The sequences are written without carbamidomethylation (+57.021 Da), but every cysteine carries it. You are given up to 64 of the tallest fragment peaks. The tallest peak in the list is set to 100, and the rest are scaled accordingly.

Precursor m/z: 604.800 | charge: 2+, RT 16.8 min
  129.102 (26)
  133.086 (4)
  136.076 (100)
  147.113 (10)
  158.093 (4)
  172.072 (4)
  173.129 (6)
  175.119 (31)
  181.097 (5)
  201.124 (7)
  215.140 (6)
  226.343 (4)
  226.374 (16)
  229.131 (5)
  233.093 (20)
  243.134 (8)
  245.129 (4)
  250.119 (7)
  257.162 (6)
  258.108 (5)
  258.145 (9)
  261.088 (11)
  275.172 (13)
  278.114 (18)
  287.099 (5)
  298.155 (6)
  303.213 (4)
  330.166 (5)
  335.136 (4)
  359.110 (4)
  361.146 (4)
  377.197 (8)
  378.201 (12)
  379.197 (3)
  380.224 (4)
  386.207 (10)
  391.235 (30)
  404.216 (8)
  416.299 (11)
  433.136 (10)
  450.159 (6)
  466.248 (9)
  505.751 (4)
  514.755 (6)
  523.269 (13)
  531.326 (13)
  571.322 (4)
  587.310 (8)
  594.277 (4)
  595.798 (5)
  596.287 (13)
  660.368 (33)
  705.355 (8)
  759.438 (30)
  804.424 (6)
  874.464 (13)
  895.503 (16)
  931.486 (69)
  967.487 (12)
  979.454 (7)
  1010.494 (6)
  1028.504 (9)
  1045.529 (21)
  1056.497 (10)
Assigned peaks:
m/z 175.12: y1+
m/z 303.21: y2+
m/z 416.30: y3+
m/z 531.33: y4+
m/z 660.37: y5+
m/z 759.44: y6+
m/z 380.22: y6++
m/z 874.46: y7+
m/z 931.49: y8+
m/z 466.25: y8++
m/z 1045.53: y9+
m/z 523.27: y9++
m/z 278.11: b2+
m/z 335.14: b3+
m/z 450.16: b4+
m/z 158.09: y1-NH3+
m/z 1028.50: y9-NH3+
m/z 514.76: y9-NH3++
m/z 261.09: b2-NH3+
m/z 433.14: b4-NH3+
m/z 250.12: a2+
m/z 595.80: parent-H2O++
m/z 596.29: parent-NH3++
m/z 172.07: int NG
m/z 287.10: int NGD
m/z 136.08: immonium Y
Call: YNGDVEDIKR (confidence 99%)
Formula: C51H81N15O19
Monoisotopic mass: 1207.5833 Da
Intensity explained: 58%
Cleavages seen: 9 of 9
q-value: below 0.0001
Protein: LIM domain only protein 7 (LMO7, Q8WWI1)
Residues: 939-948
Order not shown by the fragments: none

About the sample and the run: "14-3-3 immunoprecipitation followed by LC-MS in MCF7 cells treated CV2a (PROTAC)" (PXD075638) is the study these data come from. Sample source (organism): Homo sapiens. Recorded for this sample: strain: MCF7; material: cells; extract: pan-14-3-3 immunoprecipitation. Proteolytic enzyme: trypsin. Fragmentation: HCD; instrument: Orbitrap Exploris 480.